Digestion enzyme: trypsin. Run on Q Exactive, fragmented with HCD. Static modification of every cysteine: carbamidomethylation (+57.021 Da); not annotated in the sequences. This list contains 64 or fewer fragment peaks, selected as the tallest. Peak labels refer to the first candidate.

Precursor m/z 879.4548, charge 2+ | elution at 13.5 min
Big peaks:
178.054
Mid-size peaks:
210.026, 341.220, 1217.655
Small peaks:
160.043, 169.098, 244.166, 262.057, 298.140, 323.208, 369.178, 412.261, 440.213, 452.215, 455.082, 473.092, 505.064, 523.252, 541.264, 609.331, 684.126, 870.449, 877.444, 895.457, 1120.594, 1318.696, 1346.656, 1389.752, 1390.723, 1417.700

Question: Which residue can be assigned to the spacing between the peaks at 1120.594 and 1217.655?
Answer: With a residue mass of 97.053, proline (P) matches the gap of 97.061.

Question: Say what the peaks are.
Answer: b2 = 169.098, y2 = 244.166, internal-PAE = 298.140, y3-H2O = 323.208, y3 = 341.220, b4 = 369.178, y4 = 412.261, b5 = 440.213, b6-H2O = 523.252, b6 = 541.264, y12++ = 609.331, precursor-H2O++ = 870.449, y9-H2O = 877.444, y9 = 895.457, y11 = 1120.594, y12 = 1217.655, y13 = 1318.696, b14 = 1346.656, y14 = 1389.752, b15 = 1417.700

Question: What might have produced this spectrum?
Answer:
1) APAEATPPKPGEAEAPPK: confident

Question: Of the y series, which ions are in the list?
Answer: y2, y3, y4, y9, y11, y12, y13 and y14.